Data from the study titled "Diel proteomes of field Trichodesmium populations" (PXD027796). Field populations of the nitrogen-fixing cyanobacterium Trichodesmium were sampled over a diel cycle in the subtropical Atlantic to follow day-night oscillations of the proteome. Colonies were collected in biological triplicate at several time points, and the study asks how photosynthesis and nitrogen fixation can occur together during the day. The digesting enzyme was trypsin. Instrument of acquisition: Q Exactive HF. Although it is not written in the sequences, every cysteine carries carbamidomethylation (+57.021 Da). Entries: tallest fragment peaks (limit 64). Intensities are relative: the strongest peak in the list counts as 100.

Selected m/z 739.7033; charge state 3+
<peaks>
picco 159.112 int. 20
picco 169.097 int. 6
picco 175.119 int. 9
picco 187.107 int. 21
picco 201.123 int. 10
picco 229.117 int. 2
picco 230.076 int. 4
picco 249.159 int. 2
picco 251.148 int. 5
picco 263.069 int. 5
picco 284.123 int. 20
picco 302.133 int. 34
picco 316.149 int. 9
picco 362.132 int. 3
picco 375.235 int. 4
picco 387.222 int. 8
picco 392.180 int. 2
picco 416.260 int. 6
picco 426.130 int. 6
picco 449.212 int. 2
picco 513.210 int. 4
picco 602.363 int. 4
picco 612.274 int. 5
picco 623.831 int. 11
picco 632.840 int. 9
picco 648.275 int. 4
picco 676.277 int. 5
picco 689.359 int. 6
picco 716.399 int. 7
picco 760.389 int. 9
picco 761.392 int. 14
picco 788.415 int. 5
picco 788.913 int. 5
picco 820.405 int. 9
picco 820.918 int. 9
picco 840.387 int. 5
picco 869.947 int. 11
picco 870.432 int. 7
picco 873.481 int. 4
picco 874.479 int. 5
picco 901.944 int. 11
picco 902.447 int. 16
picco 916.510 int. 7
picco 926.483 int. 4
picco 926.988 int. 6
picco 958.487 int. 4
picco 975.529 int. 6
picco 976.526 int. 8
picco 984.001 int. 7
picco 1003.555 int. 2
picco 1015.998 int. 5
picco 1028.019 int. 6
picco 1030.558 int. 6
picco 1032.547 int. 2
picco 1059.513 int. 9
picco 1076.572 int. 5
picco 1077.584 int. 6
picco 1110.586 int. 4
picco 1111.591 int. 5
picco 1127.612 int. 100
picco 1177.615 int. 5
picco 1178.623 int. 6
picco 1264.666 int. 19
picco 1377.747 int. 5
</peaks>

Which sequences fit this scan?
VSDLYDM[+15.9949]IHPNSLNNLTVR
Reliability: almost certain

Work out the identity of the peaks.
- 159.112: a2
- 169.097: b2-H2O
- 175.119: y1
- 187.107: b2
- 201.123: SL internal
- 229.117: DL internal
- 251.148: IH internal
- 263.069: DM[+15.9949] internal
- 284.123: b3-H2O
- 302.133: b3
- 316.149: SDL internal
- 375.235: y3
- 392.180: DLY internal
- 426.130: YDM[+15.9949] internal
- 513.210: DM[+15.9949]IH internal
- 602.363: y5
- 623.831: y11-H2O++
- 632.840: y11++
- 716.399: y6
- 788.415: y14-CH4SO++
- 788.913: y14-CH4SO++ 13C
- 820.405: y14++
- 869.947: y15-CH4SO++
- 901.944: y15++
- 902.447: y15++ 13C
- 916.510: y8
- 926.483: y16-CH4SO++
- 926.988: y16-CH4SO++ 13C
- 958.487: y16++
- 984.001: y17-CH4SO++
- 1015.998: y17++
- 1030.558: y9
- 1059.513: y18++
- 1110.586: y10-NH3
- 1111.591: y10-NH3 13C
- 1127.612: y10
- 1264.666: y11
- 1377.747: y12

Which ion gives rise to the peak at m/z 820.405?
m/z 820.405 is identified as y14++, representing the last 14 residues (DMIHPNSLNNLTVR), charge 2+.